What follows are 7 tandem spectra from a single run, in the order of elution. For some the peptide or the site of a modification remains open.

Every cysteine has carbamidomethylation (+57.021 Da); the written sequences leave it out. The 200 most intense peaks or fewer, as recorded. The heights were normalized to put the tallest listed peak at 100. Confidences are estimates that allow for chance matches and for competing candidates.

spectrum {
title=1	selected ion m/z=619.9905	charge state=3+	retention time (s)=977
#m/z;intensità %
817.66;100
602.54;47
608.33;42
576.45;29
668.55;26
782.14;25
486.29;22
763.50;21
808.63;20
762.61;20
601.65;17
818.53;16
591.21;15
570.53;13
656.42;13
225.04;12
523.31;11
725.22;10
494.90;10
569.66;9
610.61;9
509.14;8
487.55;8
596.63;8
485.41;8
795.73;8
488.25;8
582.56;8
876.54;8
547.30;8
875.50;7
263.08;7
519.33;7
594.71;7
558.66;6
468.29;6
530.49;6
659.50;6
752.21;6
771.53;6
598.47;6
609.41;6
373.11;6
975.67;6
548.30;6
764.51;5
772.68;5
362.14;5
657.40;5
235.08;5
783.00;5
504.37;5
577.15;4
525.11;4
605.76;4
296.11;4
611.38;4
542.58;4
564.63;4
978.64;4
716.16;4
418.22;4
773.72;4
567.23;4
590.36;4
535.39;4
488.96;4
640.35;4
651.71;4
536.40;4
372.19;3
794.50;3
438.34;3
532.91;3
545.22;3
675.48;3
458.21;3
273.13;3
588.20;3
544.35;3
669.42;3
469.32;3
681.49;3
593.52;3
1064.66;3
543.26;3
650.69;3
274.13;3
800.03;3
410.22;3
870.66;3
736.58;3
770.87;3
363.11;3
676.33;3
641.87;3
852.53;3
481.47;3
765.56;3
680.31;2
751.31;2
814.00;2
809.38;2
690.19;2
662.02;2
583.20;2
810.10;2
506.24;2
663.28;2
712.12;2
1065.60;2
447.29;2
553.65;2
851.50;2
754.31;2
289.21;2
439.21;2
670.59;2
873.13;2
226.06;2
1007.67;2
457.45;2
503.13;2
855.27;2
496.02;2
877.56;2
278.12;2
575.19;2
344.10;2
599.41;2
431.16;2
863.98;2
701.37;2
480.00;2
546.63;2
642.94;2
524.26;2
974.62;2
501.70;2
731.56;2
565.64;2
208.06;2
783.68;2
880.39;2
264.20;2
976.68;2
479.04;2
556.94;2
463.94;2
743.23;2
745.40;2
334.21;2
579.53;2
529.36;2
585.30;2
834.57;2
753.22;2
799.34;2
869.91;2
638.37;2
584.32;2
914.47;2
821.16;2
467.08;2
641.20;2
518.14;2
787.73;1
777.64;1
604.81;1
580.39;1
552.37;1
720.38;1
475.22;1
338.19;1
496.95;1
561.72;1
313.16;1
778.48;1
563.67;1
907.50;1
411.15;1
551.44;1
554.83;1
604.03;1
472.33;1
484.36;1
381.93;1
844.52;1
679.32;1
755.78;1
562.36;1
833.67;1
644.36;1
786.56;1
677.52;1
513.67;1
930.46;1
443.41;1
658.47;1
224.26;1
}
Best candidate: SHANIGTIGHVDHGKTTL
Match confidence: 99%
Other possibilities: none in contention
Molecular formula: C79H128N26O26 | Share of listed intensity explained: 33% | Cleavages seen: 13 of 17 | Species: Bacillus subtilis | Neutral mass: 1856.950 Da
Peaks accounted for: b(2) = 225.04; b(3) = 296.11; b(4) = 410.22; b(10)²⁺ = 494.90; b(15)³⁺ = 509.14; y(5) = 519.33; b(5) = 523.31; b(5) 13C = 524.26; b(17)³⁺ = 576.45; y(17)³⁺ = 591.21; b(12)²⁺ = 601.65; y(6) = 656.42; y(6) 13C = 657.40; y(13)²⁺ = 668.55; y(14)²⁺ = 725.22; y(7) = 771.53; y(15)²⁺ = 782.14; b(8) = 794.50; y(16)-H2O²⁺ = 808.63; y(16)²⁺ = 817.66; b(9) = 851.50; y(10) = 1064.66; y(10) 13C = 1065.60

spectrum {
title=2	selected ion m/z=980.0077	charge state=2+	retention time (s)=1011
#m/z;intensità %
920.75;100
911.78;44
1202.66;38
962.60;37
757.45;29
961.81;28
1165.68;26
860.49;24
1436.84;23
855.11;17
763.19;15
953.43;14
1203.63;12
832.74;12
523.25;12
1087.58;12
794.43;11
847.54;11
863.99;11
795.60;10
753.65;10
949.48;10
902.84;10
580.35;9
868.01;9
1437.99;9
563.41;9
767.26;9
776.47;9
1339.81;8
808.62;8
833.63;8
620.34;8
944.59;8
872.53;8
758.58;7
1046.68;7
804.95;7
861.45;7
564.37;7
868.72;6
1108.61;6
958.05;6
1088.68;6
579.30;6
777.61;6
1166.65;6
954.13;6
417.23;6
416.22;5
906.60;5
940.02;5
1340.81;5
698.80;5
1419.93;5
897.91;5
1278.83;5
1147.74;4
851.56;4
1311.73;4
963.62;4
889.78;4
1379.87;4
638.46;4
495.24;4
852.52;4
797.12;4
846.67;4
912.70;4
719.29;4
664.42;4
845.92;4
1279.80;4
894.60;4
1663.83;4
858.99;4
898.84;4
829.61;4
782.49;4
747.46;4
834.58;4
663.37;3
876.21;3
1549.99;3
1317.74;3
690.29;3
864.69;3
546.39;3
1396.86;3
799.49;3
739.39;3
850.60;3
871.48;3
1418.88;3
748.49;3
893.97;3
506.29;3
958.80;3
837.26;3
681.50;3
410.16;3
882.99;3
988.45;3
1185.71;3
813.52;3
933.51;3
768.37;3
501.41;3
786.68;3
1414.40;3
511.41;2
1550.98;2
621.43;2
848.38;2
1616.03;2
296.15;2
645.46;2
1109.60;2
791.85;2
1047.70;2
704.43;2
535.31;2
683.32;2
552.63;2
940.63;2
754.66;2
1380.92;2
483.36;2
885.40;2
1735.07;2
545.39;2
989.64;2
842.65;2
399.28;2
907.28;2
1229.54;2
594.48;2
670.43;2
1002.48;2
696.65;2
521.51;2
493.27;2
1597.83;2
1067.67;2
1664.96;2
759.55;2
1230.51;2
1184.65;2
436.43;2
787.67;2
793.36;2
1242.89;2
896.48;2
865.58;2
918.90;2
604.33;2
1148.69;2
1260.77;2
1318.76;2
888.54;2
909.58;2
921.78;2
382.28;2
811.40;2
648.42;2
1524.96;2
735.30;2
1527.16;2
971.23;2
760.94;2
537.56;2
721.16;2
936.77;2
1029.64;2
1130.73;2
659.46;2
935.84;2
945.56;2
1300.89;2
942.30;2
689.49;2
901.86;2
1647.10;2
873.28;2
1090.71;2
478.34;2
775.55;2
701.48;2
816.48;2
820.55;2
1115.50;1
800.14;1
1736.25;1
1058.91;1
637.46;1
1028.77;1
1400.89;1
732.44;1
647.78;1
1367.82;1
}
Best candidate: SHANIGTIGHVDHGKTTLT
Match confidence: 99%
Other possibilities: none in contention
Molecular formula: C83H135N27O28 | Share of listed intensity explained: 47% | Cleavages seen: 15 of 18 | Species: Bacillus subtilis | Neutral mass: 1958.001 Da
Peaks accounted for: b(3) = 296.15; b(4) = 410.16; b(5)-NH3 = 506.29; b(5) = 523.25; y(5)-H2O = 545.39; y(5) = 563.41; b(6) = 580.35; y(6) = 620.34; y(6) 13C = 621.43; b(7)-H2O = 663.37; b(7)-NH3 = 664.42; y(7) = 757.45; y(7) 13C = 758.58; b(15)²⁺ = 763.19; b(8)-H2O = 776.47; b(8) = 794.43; y(16)²⁺ = 832.74; b(9) = 851.56; b(17)-H2O²⁺ = 855.11; b(17)²⁺ = 863.99; y(17)²⁺ = 868.01; y(8) = 872.53; b(18)-H2O²⁺ = 911.78; b(18)²⁺ = 920.75; b(10) = 988.45; b(10) 13C = 989.64; b(11) = 1087.58; b(11) 13C = 1088.68; y(10) = 1108.61; y(10) 13C = 1109.60; y(11) = 1165.68; y(11) 13C = 1166.65; b(12) = 1202.66; b(12) 13C = 1203.63; a(13) = 1311.73; b(13) = 1339.81; b(13) 13C = 1340.81; y(13) = 1379.87; y(13) 13C = 1380.92; b(14) = 1396.86; y(14)-H2O = 1418.88; y(14) = 1436.84; y(14) 13C = 1437.99; y(16) = 1663.83; y(16) 13C = 1664.96

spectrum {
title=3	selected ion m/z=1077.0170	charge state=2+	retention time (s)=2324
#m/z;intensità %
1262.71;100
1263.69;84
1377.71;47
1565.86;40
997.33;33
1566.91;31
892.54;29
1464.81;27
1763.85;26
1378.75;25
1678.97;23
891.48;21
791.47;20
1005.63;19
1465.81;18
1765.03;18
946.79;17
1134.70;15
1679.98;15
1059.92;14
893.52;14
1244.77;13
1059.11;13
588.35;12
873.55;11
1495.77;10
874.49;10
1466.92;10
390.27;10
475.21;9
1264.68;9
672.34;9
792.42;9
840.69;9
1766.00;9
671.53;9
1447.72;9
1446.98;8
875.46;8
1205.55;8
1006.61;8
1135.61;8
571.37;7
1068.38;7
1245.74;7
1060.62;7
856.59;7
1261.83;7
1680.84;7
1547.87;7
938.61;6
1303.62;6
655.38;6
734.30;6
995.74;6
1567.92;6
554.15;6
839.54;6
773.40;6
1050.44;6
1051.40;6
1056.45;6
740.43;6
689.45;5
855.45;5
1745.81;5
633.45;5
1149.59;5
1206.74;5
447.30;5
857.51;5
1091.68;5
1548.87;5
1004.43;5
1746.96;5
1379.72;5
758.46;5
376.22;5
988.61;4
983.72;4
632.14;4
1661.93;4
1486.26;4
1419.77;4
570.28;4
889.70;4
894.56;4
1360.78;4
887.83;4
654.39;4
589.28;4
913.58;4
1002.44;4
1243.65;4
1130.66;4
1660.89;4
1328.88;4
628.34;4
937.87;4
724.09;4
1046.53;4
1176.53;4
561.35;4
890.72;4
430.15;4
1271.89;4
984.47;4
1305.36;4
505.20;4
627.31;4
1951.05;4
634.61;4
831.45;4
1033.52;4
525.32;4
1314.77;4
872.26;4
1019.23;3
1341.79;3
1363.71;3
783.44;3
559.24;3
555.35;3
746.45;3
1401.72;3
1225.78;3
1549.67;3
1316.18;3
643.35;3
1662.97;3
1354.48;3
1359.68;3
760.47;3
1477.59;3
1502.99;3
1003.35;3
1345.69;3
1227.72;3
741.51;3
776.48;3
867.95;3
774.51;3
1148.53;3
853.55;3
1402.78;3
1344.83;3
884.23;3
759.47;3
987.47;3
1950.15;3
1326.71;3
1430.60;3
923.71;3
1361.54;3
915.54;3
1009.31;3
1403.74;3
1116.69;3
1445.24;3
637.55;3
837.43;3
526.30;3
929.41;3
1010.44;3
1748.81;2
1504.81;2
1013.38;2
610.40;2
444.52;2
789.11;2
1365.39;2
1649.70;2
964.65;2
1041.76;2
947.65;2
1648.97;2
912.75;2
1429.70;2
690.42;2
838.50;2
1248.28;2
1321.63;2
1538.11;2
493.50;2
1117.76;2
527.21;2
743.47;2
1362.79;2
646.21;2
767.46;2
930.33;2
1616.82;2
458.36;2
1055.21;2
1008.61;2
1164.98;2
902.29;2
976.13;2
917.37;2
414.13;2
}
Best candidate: FNNVLTSN(deam)GAEITGTKDWGK
Match confidence: 99%
Other possibilities: none in contention
Molecular formula: C94H145N25O33 | Share of listed intensity explained: 55% | Cleavages seen: 15 of 19 | Species: Bacillus subtilis | Neutral mass: 2152.019 Da
Peaks accounted for: b(3) = 376.22; y(3) = 390.27; a(4) = 447.30; b(4)-NH3 = 458.36; b(4) = 475.21; b(5)-H2O = 570.28; b(5)-NH3 = 571.37; b(5) = 588.35; b(5) 13C = 589.28; y(5) = 633.45; b(6)-H2O = 671.53; b(6)-NH3 = 672.34; b(6) = 689.45; b(6) 13C = 690.42; b(7)-H2O = 758.46; b(7) = 776.48; y(7) = 791.47; y(7) 13C = 792.42; b(8)-H2O = 873.55; b(8) = 891.48; y(8) = 892.54; y(8) 13C = 893.52; y(18)²⁺ = 946.79; y(9)-NH3 = 988.61; y(9) = 1005.63; y(9) 13C = 1006.61; b(11)-H2O = 1130.66; y(10) = 1134.70; y(10) 13C = 1135.61; b(11) = 1148.53; b(12)-H2O = 1243.65; y(12)-H2O or b(12)-NH3 = 1244.77; y(12) = 1262.71; y(12) 13C = 1263.69; b(13)-NH3 = 1345.69; y(13)-H2O = 1359.68; y(13) = 1377.71; y(13) 13C = 1378.75; b(14)-H2O = 1401.72; b(14) = 1419.77; y(14)-NH3 = 1447.72; y(14) = 1464.81; y(14) 13C = 1465.81; y(15) = 1565.86; y(15) 13C = 1566.91; b(16) = 1648.97; y(16)-H2O = 1660.89; y(16) = 1678.97; y(16) 13C = 1679.98; b(17) = 1763.85; b(17) 13C = 1765.03

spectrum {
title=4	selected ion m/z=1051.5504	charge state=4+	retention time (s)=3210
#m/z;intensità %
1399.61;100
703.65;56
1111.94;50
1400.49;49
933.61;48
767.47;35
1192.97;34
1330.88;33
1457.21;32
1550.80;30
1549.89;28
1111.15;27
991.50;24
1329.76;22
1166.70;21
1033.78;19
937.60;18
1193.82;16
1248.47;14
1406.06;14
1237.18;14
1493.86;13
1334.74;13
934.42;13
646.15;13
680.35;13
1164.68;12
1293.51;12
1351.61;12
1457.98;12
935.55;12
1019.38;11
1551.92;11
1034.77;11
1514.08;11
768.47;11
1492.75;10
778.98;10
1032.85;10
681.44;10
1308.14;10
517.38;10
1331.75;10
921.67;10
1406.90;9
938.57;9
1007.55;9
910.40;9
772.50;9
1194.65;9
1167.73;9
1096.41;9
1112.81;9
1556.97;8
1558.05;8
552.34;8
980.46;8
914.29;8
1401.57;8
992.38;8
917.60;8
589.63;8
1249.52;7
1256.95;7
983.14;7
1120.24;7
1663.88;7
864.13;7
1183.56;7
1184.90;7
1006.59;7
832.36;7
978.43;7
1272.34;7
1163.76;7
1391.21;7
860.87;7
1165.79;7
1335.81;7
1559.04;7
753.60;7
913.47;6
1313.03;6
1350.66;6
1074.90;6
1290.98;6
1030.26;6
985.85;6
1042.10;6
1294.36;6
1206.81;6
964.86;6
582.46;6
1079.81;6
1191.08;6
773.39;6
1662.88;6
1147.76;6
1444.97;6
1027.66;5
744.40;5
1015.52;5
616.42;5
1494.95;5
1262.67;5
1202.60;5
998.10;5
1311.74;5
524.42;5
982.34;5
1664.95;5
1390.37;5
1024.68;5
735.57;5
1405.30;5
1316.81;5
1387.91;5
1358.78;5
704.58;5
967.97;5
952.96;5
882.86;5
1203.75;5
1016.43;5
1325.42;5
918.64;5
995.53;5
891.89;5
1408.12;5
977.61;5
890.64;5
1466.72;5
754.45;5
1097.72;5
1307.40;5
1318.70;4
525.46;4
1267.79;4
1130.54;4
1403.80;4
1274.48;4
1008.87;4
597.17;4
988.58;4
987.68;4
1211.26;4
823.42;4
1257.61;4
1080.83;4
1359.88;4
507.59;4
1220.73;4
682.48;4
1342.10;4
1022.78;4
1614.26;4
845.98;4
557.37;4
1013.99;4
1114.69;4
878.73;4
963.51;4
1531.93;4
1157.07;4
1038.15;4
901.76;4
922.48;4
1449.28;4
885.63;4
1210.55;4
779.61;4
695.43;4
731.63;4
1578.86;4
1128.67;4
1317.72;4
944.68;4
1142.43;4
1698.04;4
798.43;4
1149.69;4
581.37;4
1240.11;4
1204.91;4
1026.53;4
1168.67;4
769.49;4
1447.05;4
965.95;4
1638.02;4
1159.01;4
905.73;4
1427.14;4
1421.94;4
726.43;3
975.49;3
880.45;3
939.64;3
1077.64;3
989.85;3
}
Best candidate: NVLGLKGAHSAEIDPSTQYPIIDLLPEQKDVEDLGGTLR via the M+1 peak
Match confidence: 45%
Other possibilities: NVLGLKGAHSAEIDPSTQYPIIDLLPEQ(deam)KDVEDLGGTLR - 30%
Deamidation and a 13C precursor both add about 1 Da.
Neutral mass: 4202.172 Da (M+1 peak)
Peaks accounted for (first sequence): y(6) = 616.42; b(13)²⁺ = 646.15; b(14)²⁺ = 703.65; y(14)²⁺ = 778.98; y(25)³⁺ = 933.61; b(10) = 977.61; b(19)²⁺ = 991.50; y(20)²⁺ = 1111.15; y(21)²⁺ = 1192.97; y(11) = 1202.60; y(11) 13C = 1203.75; y(12) = 1330.88; y(12) 13C = 1331.75; y(25)²⁺ = 1399.61; y(26)²⁺ = 1457.21; y(14) = 1556.97; y(14) 13C = 1558.05

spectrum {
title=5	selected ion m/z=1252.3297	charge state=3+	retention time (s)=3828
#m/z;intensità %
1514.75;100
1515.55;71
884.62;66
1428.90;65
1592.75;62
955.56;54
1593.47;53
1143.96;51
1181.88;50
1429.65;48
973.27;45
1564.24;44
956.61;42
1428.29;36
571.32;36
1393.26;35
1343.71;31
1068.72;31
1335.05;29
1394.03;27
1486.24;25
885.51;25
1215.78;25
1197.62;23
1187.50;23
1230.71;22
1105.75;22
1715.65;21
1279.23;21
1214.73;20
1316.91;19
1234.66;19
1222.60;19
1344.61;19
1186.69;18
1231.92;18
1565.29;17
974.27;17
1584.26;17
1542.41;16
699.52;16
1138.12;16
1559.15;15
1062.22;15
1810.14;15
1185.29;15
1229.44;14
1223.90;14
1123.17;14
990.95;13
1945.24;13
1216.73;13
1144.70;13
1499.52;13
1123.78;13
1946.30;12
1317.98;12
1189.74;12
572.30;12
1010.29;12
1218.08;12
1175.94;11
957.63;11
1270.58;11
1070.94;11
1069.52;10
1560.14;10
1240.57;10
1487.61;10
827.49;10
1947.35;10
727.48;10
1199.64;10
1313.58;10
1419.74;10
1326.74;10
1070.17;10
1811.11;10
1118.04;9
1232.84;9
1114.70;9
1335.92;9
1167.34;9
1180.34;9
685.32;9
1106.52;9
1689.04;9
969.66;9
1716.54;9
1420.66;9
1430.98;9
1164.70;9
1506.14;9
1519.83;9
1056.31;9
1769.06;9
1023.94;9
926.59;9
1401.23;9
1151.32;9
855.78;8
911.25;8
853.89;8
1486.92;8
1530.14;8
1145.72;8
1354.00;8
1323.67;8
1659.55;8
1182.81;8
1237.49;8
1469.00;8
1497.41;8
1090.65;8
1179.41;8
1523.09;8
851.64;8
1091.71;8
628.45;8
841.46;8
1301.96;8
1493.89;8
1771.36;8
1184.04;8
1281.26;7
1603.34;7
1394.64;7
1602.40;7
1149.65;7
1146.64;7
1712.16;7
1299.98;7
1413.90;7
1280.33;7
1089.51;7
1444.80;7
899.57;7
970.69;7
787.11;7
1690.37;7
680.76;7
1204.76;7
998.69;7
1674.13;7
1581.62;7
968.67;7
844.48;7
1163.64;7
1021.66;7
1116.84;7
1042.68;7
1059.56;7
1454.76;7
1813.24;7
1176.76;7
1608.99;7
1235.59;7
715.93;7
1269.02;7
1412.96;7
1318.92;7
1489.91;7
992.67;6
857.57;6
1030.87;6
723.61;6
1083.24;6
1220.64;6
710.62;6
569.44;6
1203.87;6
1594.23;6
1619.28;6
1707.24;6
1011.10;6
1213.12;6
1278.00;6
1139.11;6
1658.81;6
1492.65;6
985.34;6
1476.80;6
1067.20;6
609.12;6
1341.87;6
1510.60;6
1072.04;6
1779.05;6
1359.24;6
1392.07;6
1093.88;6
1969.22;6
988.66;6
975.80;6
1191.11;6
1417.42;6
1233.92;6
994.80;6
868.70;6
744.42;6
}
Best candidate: IVINMGVGDAVQ(deam)NAKAIDSAVEELTFIAGQKPVVTR
Match confidence: 40%
Other possibilities: IVINMGVGDAVQN(deam)AKAIDSAVEELTFIAGQKPVVTR - 25%
The doubt is over which residue is modified.
Neutral mass: 3753.967 Da
Peaks accounted for (first sequence): y(5) or b(5) = 571.32; b(6) = 628.45; y(6) = 699.52; b(7) = 727.48; y(7) = 827.49; y(8) = 884.62; y(8) 13C = 885.51; b(9) = 899.57; y(9) = 955.56; y(18)²⁺ = 973.27; y(10) = 1068.72; y(33)³⁺ = 1143.96; b(23)²⁺ = 1163.64; y(34)³⁺ = 1181.88; y(22)²⁺ = 1186.69; y(11) = 1215.78; y(11) 13C = 1216.73; y(24)²⁺ = 1279.23; y(12) = 1316.91; y(12) 13C = 1317.98; y(25)²⁺ = 1343.71; y(26)²⁺ = 1393.26; y(27)²⁺ = 1428.90; y(13) = 1429.65; y(28)²⁺ = 1486.24; y(29)²⁺ = 1514.75; y(30)²⁺ = 1564.24; y(31)²⁺ or b(31)²⁺ = 1592.75; y(33)²⁺ = 1715.65; y(18) = 1945.24; y(18) 13C = 1946.30

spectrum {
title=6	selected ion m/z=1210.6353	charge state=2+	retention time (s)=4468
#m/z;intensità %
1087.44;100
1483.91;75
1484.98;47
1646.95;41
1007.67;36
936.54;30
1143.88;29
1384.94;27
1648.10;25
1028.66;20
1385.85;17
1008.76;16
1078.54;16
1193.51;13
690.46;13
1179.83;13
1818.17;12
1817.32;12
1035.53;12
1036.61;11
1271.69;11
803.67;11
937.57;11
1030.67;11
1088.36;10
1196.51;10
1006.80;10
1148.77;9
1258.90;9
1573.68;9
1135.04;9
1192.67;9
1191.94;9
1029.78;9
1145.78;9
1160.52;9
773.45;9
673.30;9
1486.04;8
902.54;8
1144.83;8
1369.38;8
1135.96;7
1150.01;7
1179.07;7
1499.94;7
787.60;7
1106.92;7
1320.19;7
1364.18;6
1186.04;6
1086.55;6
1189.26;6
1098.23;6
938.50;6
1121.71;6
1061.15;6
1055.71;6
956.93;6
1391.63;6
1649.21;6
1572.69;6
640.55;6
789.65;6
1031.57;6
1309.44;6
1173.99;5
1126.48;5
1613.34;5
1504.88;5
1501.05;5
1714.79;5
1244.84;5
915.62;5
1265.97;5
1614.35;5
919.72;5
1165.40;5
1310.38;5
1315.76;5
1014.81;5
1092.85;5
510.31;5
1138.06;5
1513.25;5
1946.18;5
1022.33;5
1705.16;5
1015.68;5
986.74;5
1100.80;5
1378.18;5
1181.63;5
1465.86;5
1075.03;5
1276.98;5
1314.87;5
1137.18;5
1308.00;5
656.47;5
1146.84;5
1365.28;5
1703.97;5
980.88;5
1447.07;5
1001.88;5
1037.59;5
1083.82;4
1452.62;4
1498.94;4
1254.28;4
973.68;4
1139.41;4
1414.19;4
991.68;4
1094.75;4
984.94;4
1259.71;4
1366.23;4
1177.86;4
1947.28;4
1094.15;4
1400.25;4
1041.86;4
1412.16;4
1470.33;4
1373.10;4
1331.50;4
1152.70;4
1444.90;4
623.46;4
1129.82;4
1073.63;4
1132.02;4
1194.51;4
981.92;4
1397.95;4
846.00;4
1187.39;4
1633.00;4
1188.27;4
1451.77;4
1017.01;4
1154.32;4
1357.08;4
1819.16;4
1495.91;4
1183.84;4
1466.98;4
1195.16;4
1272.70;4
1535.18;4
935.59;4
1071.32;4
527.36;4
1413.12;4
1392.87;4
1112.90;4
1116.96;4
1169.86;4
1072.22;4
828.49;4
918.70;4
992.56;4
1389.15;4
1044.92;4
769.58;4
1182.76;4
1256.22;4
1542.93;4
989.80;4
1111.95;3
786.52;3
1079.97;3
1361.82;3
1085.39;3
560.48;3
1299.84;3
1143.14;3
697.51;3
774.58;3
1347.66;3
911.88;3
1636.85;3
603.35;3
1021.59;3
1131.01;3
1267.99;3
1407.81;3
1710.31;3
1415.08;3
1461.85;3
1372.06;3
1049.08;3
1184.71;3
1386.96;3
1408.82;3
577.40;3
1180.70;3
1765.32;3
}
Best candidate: LSVEQVMKIDQLVYGLENIID via the M+1 peak
Match confidence: 99%
Other possibilities: none in contention
Molecular formula: C108H179N25O35S | Share of listed intensity explained: 37% | Cleavages seen: 14 of 20 | Species: Bacillus subtilis | Neutral mass: 2419.256 Da (M+1 peak)
Peaks accounted for: y(5) = 603.35; b(6) = 656.47; y(7) = 773.45; y(7) 13C = 774.58; b(8) = 915.62; y(8) = 936.54; y(8) 13C = 937.57; b(9) = 1028.66; b(9) 13C = 1029.78; b(18)²⁺ = 1030.67; y(9) = 1035.53; b(19)²⁺ = 1087.44; b(20)²⁺ = 1143.88; y(10) = 1148.77; b(11) = 1271.69; b(11) 13C = 1272.70; b(12) = 1384.94; b(12) 13C = 1385.85; b(13)-H2O = 1465.86; b(13)-H2O 13C = 1466.98; b(13) = 1483.91; b(13) 13C = 1484.98; y(13) = 1504.88; y(14) = 1633.00; b(14) = 1646.95; b(14) 13C = 1648.10; b(15) = 1703.97; b(15) 13C = 1705.16; b(17) = 1946.18; b(17) 13C = 1947.28

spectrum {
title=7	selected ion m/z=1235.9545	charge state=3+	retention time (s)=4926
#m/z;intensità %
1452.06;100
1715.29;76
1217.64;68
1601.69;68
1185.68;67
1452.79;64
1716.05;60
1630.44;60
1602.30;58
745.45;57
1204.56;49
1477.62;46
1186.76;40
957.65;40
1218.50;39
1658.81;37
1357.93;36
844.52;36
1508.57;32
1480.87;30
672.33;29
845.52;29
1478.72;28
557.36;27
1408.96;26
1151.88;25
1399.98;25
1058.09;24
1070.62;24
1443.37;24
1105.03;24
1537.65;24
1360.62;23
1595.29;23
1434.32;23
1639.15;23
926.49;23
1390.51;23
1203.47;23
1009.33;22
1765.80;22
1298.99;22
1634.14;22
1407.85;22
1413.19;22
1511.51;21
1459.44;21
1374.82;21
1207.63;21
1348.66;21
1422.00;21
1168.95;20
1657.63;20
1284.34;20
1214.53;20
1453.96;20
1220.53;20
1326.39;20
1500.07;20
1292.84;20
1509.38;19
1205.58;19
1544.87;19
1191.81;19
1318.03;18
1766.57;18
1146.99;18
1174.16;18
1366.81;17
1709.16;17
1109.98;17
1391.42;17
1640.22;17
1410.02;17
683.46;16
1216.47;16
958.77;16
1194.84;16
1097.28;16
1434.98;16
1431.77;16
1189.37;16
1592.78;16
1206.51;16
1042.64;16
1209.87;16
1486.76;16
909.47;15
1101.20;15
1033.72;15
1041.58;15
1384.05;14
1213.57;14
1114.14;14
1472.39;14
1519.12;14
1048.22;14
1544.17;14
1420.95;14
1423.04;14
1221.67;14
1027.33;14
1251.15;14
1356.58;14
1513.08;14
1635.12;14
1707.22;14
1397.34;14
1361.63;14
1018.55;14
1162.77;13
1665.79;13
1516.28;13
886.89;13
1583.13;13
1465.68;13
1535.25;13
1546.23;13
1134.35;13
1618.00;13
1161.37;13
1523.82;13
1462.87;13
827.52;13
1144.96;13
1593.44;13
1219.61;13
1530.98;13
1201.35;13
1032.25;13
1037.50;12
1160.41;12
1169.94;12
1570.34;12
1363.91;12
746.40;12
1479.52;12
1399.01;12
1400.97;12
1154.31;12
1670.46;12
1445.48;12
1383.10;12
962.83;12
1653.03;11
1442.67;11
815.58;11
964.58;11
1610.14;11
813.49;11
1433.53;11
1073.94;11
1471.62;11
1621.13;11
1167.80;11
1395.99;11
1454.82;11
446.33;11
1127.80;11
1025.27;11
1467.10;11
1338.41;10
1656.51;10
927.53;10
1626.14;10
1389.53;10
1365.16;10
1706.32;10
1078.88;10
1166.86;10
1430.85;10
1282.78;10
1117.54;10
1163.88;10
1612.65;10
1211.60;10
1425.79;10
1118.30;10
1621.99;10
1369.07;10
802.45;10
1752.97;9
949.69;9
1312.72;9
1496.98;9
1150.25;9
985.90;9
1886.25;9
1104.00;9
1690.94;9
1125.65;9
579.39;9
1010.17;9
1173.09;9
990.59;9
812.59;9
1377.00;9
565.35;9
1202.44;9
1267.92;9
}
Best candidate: ADVSNPEDVQN(deam)MIKETLSVFSTIDILVNNAGITR via the M+1 peak
Match confidence: 75%
Other possibilities: ADVSNPEDVQ(deam)N(deam)MIKETLSVFSTIDILVNNAGITR - 10%
Species: Bacillus subtilis | Neutral mass: 3704.842 Da (M+1 peak)
Peaks accounted for (first sequence): y(4) = 446.33; y(7) = 745.45; y(7) 13C = 746.40; y(8) = 844.52; y(9) = 957.65; y(9) 13C = 958.77; y(10) = 1070.62; y(11) = 1185.68; y(11) 13C = 1186.76; b(22)²⁺ = 1204.56; b(25)²⁺ = 1374.82; y(13) = 1399.98; y(13) 13C = 1400.97; b(27)²⁺ = 1480.87; y(14) = 1486.76; y(27)²⁺ = 1496.98; y(29)²⁺ = 1610.14; b(30)²⁺ = 1630.44; b(31)²⁺ = 1658.81; b(32)²⁺ = 1715.29

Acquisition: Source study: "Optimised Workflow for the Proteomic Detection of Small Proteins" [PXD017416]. Sample species: Bacillus subtilis subsp. subtilis str. 168. It compares small protein enrichment on small-pore solid phase material, alternative proteases to trypsin (Lys-C, Arg-C, chymotrypsin) and a proteogenomic search database, and applies the protocol to cells grown under 14 conditions. Digestion of the proteins employed trypsin. Fragmentation = CID. Fragments were measured at unit resolution, so match them within 0.5 m/z.